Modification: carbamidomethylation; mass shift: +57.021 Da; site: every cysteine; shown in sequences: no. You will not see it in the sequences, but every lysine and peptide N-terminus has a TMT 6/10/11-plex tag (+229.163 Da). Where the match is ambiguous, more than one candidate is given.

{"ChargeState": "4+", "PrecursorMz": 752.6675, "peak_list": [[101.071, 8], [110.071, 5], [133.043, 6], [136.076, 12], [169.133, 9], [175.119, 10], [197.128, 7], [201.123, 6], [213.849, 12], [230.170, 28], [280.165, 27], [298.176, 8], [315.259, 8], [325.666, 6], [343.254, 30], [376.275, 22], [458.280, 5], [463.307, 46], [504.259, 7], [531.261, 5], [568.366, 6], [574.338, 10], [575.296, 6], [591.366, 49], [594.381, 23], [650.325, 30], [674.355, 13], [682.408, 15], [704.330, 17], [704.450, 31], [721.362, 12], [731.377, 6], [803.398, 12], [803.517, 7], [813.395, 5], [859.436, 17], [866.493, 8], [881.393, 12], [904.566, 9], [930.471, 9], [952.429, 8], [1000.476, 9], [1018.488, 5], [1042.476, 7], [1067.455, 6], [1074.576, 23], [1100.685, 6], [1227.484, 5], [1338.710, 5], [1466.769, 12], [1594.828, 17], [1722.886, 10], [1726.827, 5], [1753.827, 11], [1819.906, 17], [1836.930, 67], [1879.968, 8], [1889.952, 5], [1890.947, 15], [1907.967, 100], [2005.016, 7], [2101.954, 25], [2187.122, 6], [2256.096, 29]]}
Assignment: IPQNPSPHTHQQQNAPVTVIQSK
Confidence: 99%
Mods: only the fixed ones | Precursor mass error: +0.1 ppm | Bond coverage: 17 of 22 | From protein: AT-rich interactive domain-containing protein 2 (ARID2, Q68CP9) | Residues: 684-706 | Measured neutral mass: 3006.641 Da
Ion assignments: immonium Q 101.071; immonium H 110.071; PV-28 internal 169.133; PV internal 197.128; VT internal 201.123; whole tag 230.170; PVT-18 internal 280.165; PVT internal 298.176; a1 315.259; b1 343.254; y1 376.275; y2 463.307; b3 568.366; y3-17 574.338; y3 591.366; b4 682.408; y4 704.450; y5 803.517; b6 866.493; y6 904.566; y8 1100.685; b10 1338.710; b11 1466.769; b12 1594.828; b13 1722.886; b14-17 1819.906; b14 1836.930; a15 1879.968; b15-18 1889.952; b15-17 1890.947; b15 1907.967; b16 2005.016; b18-18 2187.122

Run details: Species sampled: Homo sapiens. Experimental condition: material: esophageal biopsy; multiplexed: Barrett's esophagus, paired adjacent normal and non-Barrett's control biopsies. Digest: trypsin. Run on Q Exactive HF-X. Processing: isotope clusters collapsed and converted to charge 1; other peaks left as measured.